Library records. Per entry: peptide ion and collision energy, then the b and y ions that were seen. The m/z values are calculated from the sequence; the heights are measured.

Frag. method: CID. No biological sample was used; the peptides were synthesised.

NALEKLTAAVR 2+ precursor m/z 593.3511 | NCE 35
175.119   4 (y1)
186.087   6 (b2)
259.158   1 (y5(2+))
274.187   4 (y2)
278.658   1 (b5(2+))
299.171   32 (b3)
335.200   1 (b6(2+))
345.224   11 (y3)
379.748   10 (y7(2+))
416.262   20 (y4)
421.243   1 (b8(2+))
428.214   21 (b4)
444.269   5 (y8(2+))
456.761   2 (b9(2+))
500.811   73 (y9(2+))
506.295   1 (b10(2+))
517.309   68 (y5)
536.330   27 (y10(2+))
556.309   5 (b5)
630.393   100 (y6)
669.393   24 (b6)
758.488   87 (y7)
770.441   7 (b7)
841.478   4 (b8)
887.531   94 (y8)
912.515   4 (b9)
1000.615   19 (y9)
1011.583   10 (b10)
1071.652   1 (y10)

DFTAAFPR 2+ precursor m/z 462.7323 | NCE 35
175.119   2 (y1)
263.103   33 (b2)
272.172   35 (y2)
281.161   1 (y5(2+))
331.685   9 (y6(2+))
364.150   42 (b3)
405.219   3 (y7(2+))
419.240   90 (y3)
435.187   35 (b4)
490.277   100 (y4)
506.225   54 (b5)
561.314   64 (y5)
653.293   22 (b6)
662.362   99 (y6)
750.346   3 (b7)
809.430   1 (y7)

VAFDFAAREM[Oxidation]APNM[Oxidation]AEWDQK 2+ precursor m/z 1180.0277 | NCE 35
390.198   14 (y3)
576.278   34 (y4)
603.266   4 (y10(2+))
613.287   1 (b11(2+))
651.314   2 (b6)
705.320   18 (y5)
722.351   9 (b7)
741.305   7 (y12(2+))
776.357   19 (y6)
792.353   5 (b14(2+))
819.356   4 (y13(2+))
854.875   5 (y14(2+))
878.452   23 (b8)
890.393   11 (y15(2+))
892.393   8 (b16(2+))
923.393   12 (y7)
963.927   100 (y16(2+))
985.432   5 (b17(2+))
1007.495   31 (b9)
1021.441   10 (y17(2+))
1037.436   7 (y8)
1042.946   8 (b18(2+))
1094.975   9 (y18(2+))
1130.494   13 (y19(2+))
1134.488   77 (y9)
1154.530   46 (b10)
1205.526   34 (y10)
1225.567   88 (b11)
1322.620   6 (b12)
1352.561   6 (y11)
1436.663   17 (b13)
1481.604   6 (y12)
1583.698   15 (b14)
1637.705   6 (y13)
1654.735   16 (b15)
1708.742   10 (y14)
1779.779   1 (y15)
1783.778   31 (b16)
1969.857   10 (b17)

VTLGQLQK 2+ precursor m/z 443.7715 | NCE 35
147.113   4 (y1)
201.123   26 (b2)
275.171   3 (y2)
314.207   1 (b3)
343.713   23 (y6(2+))
371.229   3 (b4)
388.255   3 (y3)
394.237   8 (y7(2+))
499.287   3 (b5)
516.314   4 (y4)
573.336   42 (y5)
612.372   3 (b6)
686.420   100 (y6)
740.430   10 (b7)
787.467   12 (y7)

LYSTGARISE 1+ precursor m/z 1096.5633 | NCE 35
348.177   1 (y3)
364.187   1 (b3)
465.234   2 (b4)
504.278   9 (y4)
522.256   3 (b5)
575.315   13 (y5)
593.293   4 (b6)
632.336   13 (y6)
733.384   19 (y7)
749.394   100 (b7)
820.416   42 (y8)
862.478   16 (b8)
949.510   90 (b9)
983.479   9 (y9)